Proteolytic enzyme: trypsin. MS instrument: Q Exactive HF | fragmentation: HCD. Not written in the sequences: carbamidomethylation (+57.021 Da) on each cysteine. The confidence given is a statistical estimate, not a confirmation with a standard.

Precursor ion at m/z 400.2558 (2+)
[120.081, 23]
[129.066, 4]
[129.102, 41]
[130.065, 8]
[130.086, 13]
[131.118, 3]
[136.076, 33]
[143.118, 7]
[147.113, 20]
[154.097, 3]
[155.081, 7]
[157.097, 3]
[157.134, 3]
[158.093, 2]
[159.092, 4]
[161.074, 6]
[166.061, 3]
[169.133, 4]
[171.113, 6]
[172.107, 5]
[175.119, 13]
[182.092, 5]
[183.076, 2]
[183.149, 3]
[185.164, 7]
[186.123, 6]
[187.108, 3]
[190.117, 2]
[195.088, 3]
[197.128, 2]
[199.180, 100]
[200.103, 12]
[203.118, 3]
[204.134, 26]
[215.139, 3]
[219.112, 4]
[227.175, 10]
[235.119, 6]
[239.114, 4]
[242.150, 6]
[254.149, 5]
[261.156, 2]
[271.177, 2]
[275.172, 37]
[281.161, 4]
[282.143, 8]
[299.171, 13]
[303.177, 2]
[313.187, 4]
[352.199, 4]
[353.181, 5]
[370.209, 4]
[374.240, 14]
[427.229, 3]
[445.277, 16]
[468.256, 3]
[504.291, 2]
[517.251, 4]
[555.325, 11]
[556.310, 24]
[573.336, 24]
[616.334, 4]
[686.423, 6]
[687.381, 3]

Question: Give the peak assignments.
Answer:
* 147.11 = y1
* 261.16 = y2
* 374.24 = y3
* 445.28 = y4
* 573.34 = y5
* 686.42 = y6
* 227.18 = b2
* 129.10 = y1-18
* 130.09 = y1-17
* 556.31 = y5-17
* 199.18 = a2
* 299.17 = internal ALN
* 313.19 = internal LQA
* 427.23 = internal QALN

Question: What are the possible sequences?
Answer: ILQALNK
Certainty: firm
Could also be: none found

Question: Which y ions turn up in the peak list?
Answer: y1, y2, y3, y4, y5 and y6.

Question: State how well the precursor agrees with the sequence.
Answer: The calculated m/z equals 400.2554; accordingly, the error equals +0.9 ppm.

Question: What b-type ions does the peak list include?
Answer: b2.

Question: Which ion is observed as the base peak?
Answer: Ion: a2. m/z: 199.180. Corresponds to the first 2 residues (IL), charge 1+, minus CO.